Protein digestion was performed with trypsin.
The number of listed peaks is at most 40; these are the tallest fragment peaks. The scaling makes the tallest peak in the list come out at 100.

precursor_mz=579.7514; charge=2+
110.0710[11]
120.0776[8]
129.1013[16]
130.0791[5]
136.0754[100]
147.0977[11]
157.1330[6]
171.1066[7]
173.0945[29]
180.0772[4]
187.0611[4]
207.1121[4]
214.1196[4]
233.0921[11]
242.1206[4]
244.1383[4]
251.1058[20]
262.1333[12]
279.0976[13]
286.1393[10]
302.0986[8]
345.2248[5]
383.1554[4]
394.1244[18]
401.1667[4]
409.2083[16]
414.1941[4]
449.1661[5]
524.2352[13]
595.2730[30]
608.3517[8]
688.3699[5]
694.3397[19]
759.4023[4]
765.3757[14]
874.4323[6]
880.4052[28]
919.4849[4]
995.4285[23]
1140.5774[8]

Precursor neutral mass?
Using (m/z − 1.00728) × 2, the mass is 1157.488 Da.

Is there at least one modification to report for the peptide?
None.

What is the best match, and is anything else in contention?
1. YDDAVADFDK [99%]

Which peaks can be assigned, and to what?
y3 409.21
y4 524.24
y5 595.27
y6 694.34
y7 765.38
y8 880.41
y9 995.43
b2 279.10
b3 394.12
y1-H2O 129.10
a2 251.11
int. DAV 286.14
int. DDA 302.10
int. DDAV 401.17
int. ADFD 449.17
immonium Y 136.08